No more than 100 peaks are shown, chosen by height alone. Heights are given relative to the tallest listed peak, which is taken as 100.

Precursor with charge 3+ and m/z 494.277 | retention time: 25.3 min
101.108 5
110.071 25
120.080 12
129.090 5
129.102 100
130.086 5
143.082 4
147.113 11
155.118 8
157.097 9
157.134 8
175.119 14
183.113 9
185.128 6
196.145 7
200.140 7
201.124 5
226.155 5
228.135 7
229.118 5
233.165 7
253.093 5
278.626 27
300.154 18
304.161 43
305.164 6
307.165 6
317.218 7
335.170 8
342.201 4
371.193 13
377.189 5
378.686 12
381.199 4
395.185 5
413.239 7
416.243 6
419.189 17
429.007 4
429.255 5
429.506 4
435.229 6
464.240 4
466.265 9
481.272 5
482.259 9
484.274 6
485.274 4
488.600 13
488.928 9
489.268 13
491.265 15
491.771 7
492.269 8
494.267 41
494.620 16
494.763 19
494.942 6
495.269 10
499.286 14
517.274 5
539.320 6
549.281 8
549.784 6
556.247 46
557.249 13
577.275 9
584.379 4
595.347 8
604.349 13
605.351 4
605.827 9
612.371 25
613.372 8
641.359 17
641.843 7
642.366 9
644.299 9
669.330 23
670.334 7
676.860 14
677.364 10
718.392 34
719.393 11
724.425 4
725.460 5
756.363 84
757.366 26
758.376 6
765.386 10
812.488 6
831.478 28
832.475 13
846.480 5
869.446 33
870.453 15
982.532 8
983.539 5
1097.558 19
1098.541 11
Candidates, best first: {"KAALDLLSLHDER": "confident"}
Monoisotopic mass: 1479.8045 Da; Matched intensity: 54%; Cleavages seen: 12 of 12; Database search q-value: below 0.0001
Labelled peaks: 175.119 [y1+], 304.161 [y2+], 419.189 [y3+], 556.247 [y4+], 278.626 [y4++], 669.330 [y5+], 335.170 [y5++], 756.363 [y6+], 378.686 [y6++], 869.446 [y7+], 435.229 [y7++], 982.532 [y8+], 1097.558 [y9+], 549.281 [y9++], 605.827 [y10++], 676.860 [y12++], 200.140 [b2+], 499.286 [b5+], 612.371 [b6+], 725.460 [b7+], 812.488 [b8+], 183.113 [b2-NH3+], 481.272 [b5-H2O+], 482.259 [b5-NH3+], 595.347 [b6-NH3+], 101.108 [a1+], 584.379 [a6+], 488.600 [prec-NH3+++], 143.082 [internal AA], 157.134 [internal AL-CO], 185.128 [internal AL], 201.124 [internal LS], 229.118 [internal LD], 253.093 [internal HD], 300.154 [internal ALD], 342.201 [internal LDL], 371.193 [internal AALD], 413.239 [internal ALDL], 110.071 [Imm-H], 305.164 [y2+ isotope], 549.784 [y9++ isotope], 557.249 [y4+ isotope], 613.372 [b6+ isotope], 670.334 [y5+ isotope], 677.364 [y12++ isotope], 757.366 [y6+ isotope], 758.376 [y6+ 2nd isotope], 870.453 [y7+ isotope], 983.539 [y8+ isotope]

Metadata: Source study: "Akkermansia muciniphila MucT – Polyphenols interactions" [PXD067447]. Source organism: Akkermansia muciniphila ATCC BAA-835. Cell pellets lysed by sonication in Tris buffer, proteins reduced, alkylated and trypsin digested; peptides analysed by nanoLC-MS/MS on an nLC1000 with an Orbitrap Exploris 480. Experimental condition: strain: MucT (ATCC BAA-835); material: cells; medium: basal medium; treatment: vehicle control; time: 21 h. The digestion used trypsin. The spectra come from Orbitrap Exploris 480, and fragmentation was by HCD.